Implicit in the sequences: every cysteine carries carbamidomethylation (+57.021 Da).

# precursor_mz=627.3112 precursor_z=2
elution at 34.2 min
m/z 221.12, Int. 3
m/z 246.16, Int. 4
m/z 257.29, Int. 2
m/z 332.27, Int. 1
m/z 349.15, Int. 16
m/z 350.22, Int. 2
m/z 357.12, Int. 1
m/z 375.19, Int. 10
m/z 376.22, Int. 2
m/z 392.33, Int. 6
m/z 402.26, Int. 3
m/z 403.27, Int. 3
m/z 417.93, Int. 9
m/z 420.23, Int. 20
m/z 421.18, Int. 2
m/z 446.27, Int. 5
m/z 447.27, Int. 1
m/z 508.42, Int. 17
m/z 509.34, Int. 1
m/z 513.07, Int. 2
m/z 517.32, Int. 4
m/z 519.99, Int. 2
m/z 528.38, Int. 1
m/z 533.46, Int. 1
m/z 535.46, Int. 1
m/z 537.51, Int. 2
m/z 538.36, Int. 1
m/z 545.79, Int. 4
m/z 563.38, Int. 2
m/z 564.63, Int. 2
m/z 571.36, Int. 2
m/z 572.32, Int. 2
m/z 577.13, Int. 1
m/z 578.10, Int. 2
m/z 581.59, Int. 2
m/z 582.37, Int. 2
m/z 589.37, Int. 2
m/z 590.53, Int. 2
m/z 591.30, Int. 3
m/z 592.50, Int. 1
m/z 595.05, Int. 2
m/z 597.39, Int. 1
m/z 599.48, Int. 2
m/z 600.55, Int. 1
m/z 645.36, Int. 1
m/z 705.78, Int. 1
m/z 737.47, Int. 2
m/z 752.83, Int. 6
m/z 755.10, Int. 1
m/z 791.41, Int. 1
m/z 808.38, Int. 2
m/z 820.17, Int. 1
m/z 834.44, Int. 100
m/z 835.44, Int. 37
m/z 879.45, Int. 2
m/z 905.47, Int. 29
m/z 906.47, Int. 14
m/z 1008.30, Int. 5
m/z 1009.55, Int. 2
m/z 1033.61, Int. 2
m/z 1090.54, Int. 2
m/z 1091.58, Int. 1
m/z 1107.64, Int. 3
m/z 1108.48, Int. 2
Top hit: YGQAPQYAEVK - 0.99
Calculated monoisotopic mass: 1252.6088 Da; Intensity explained: 82%; Cleavages seen: 9 of 10; Neutral mass: 1252.608 Da
Explained peaks:
m/z 221.12, Int. 3 "b2"
m/z 246.16, Int. 4 "y2"
m/z 257.29, Int. 2 "?"
m/z 332.27, Int. 1 "?"
m/z 349.15, Int. 16 "b3"
m/z 350.22, Int. 2 "b3 iso1"
m/z 357.12, Int. 1 "?"
m/z 375.19, Int. 10 "y3"
m/z 376.22, Int. 2 "y3 iso1"
m/z 392.33, Int. 6 "a4"
m/z 402.26, Int. 3 "b4-H2O"
m/z 403.27, Int. 3 "b4-NH3"
m/z 417.93, Int. 9 "y7 2+"
m/z 420.23, Int. 20 "b4"
m/z 421.18, Int. 2 "b4 iso1"
m/z 446.27, Int. 5 "y4"
m/z 447.27, Int. 1 "y4 iso1"
m/z 508.42, Int. 17 "y9-H2O 2+"
m/z 509.34, Int. 1 "?"
m/z 513.07, Int. 2 "?"
m/z 517.32, Int. 4 "?"
m/z 519.99, Int. 2 "?"
m/z 528.38, Int. 1 "?"
m/z 533.46, Int. 1 "?"
m/z 535.46, Int. 1 "?"
m/z 537.51, Int. 2 "?"
m/z 538.36, Int. 1 "?"
m/z 545.79, Int. 4 "y10 2+"
m/z 563.38, Int. 2 "?"
m/z 564.63, Int. 2 "?"
m/z 571.36, Int. 2 "?"
m/z 572.32, Int. 2 "?"
m/z 577.13, Int. 1 "?"
m/z 578.10, Int. 2 "?"
m/z 581.59, Int. 2 "?"
m/z 582.37, Int. 2 "?"
m/z 589.37, Int. 2 "?"
m/z 590.53, Int. 2 "?"
m/z 591.30, Int. 3 "y5-H2O"
m/z 592.50, Int. 1 "y5-H2O iso1"
m/z 595.05, Int. 2 "?"
m/z 597.39, Int. 1 "?"
m/z 599.48, Int. 2 "?"
m/z 600.55, Int. 1 "?"
m/z 645.36, Int. 1 "?"
m/z 705.78, Int. 1 "?"
m/z 737.47, Int. 2 "y6"
m/z 752.83, Int. 6 "?"
m/z 755.10, Int. 1 "?"
m/z 791.41, Int. 1 "?"
m/z 808.38, Int. 2 "b7"
m/z 820.17, Int. 1 "?"
m/z 834.44, Int. 100 "y7"
m/z 835.44, Int. 37 "y7 iso1"
m/z 879.45, Int. 2 "b8"
m/z 905.47, Int. 29 "y8"
m/z 906.47, Int. 14 "y8 iso1"
m/z 1008.30, Int. 5 "b9"
m/z 1009.55, Int. 2 "?"
m/z 1033.61, Int. 2 "?"
m/z 1090.54, Int. 2 "?"
m/z 1091.58, Int. 1 "?"
m/z 1107.64, Int. 3 "b10"
m/z 1108.48, Int. 2 "b10 iso1"

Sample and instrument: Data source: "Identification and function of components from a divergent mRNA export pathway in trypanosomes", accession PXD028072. Sample origin: Trypanosoma cruzi Dm28c. The digest was prepared with trypsin. The instrument used was LTQ Orbitrap XL ETD. Low-resolution MS/MS; allow 0.5 m/z on fragment masses.